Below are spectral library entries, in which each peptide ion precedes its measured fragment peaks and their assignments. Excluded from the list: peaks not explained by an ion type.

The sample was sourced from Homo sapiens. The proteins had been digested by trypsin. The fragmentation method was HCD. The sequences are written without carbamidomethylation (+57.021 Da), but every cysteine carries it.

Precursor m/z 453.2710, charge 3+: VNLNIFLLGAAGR
(101.072, 7%) [internal GA-CO]
(112.088, 9%) [R-NH3 immonium]
(120.081, 100%) [F immonium]
(129.066, 13%) [internal GA]
(158.093, 31%) [y1-NH3]
(171.113, 7%) [internal LG]
(175.120, 31%) [y1]
(197.092, 2%) [b2-NH3]
(200.104, 3%) [internal GAA]
(200.140, 18%) [internal NL-CO]
(214.119, 23%) [b2]
(215.114, 14%) [y2-NH3]
(228.135, 37%) [internal NL]
(232.141, 8%) [y2]
(233.165, 8%) [internal IF-CO]
(242.150, 7%) [internal LGA]
(261.160, 6%) [internal IF]
(286.150, 12%) [y3-NH3]
(303.177, 13%) [y3]
(327.201, 3%) [b3]
(341.219, 2%) [internal LNI]
(342.177, 8%) [internal NLN]
(374.215, 9%) [y4]
(375.206, 8%) [internal NIF]
(414.211, 6%) [y5-NH3]
(424.219, 3%) [b4-NH3]
(431.237, 66%) [y5]
(441.246, 6%) [b4]
(455.261, 3%) [internal NLNI]
(544.321, 18%) [y6]
(554.328, 3%) [b5]
(657.402, 6%) [y7]
Confidence: 99%

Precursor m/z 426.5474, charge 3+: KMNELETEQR
(158.094, 4%) [y1-NH3]
(175.121, 19%) [y1]
(203.104, 4%) [internal ET-CO]
(213.089, 5%) [internal ET-H2O]
(231.099, 4%) [internal ET]
(244.095, 10%) [internal NE]
(246.093, 4%) [internal MN]
(252.120, 4%) [b4²⁺]
(260.145, 5%) [b2]
(267.139, 7%) [y4²⁺]
(286.154, 15%) [y2-NH3]
(303.180, 57%) [y2]
(374.188, 10%) [b3]
(375.136, 13%) [internal MNE]
(414.213, 10%) [y3-H2O]
(420.544, 4%) [prec-H2O³⁺]
(432.224, 32%) [y3]
(475.235, 5%) [a4]
(485.222, 17%) [b4-H2O]
(486.207, 24%) [b4-NH3]
(503.232, 65%) [b4]
(515.261, 5%) [y4-H2O]
(516.247, 4%) [y4-NH3]
(533.273, 100%) [y4]
(588.326, 6%) [a5]
(598.307, 8%) [b5-H2O]
(599.293, 8%) [b5-NH3]
(616.318, 22%) [b5]
(644.305, 57%) [y5-H2O]
(662.316, 56%) [y5]
(745.366, 9%) [b6]
(757.390, 4%) [y6-H2O]
Confidence: 99%

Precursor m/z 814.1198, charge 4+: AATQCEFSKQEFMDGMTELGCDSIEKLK
(101.071, 25%) [Q immonium]
(102.056, 26%) [E immonium]
(104.053, 34%) [M immonium]
(115.087, 62%) [a2]
(120.081, 73%) [F immonium]
(129.102, 66%) [y1-H2O]
(143.082, 50%) [b2]
(147.113, 20%) [y1]
(244.129, 20%) [b3]
(260.197, 17%) [y2]
(300.156, 29%) [internal ELG]
(354.177, 14%) [b4-H2O]
(388.292, 16%) [y3]
(517.336, 18%) [y4]
(525.269, 19%) [y9²⁺]
(581.811, 28%) [y10²⁺]
(696.859, 17%) [y12²⁺]
(717.453, 23%) [y6]
(790.885, 28%) [y14²⁺]
(809.869, 24%) [prec-NH3⁴⁺]
(810.119, 25%) [prec-NH3⁴⁺ M+1]
(832.481, 18%) [y7]
(848.398, 43%) [y15²⁺]
(913.920, 31%) [y16²⁺]
(961.434, 28%) [y24³⁺]
(987.455, 26%) [y17²⁺]
(987.954, 44%) [y17²⁺ M+1]
(1049.531, 100%) [y9]
(1162.616, 37%) [y10]
(1291.658, 18%) [y11]
(1392.707, 17%) [y12]
Confidence: 99%